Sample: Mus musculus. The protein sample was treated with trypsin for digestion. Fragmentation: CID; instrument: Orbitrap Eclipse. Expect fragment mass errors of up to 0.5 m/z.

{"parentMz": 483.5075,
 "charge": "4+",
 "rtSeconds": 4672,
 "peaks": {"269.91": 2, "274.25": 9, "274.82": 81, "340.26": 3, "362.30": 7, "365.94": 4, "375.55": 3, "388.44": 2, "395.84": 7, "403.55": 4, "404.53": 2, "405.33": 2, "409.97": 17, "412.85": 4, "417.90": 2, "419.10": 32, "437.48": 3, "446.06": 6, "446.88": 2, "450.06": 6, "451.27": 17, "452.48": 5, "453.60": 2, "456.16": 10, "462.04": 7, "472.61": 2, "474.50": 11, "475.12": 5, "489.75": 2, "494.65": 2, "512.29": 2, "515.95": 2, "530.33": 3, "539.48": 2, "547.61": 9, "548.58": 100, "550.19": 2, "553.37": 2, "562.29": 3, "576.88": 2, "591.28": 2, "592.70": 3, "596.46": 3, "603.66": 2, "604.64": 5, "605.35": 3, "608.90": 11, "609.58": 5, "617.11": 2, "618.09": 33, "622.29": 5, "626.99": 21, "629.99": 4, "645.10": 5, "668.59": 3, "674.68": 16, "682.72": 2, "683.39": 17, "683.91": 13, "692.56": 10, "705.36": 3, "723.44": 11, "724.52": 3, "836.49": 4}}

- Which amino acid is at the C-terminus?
  K, that is, lysine.

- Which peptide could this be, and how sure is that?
  (tmtpro)-MADTIEEGTMPK(tmtpro)
Estimated confidence: very strong

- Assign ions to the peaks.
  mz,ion
451.27,y1+
274.82,y2++
622.29,b3+
723.44,b4+
836.49,b5+
626.99,b9++
692.56,b10++
705.36,b4-H2O+
474.50,b6-H2O++
618.09,b9-H2O++
683.39,b10-H2O++
419.10,b5++ or y5++
548.58,y7++ or y2+
724.52,b4+ 13C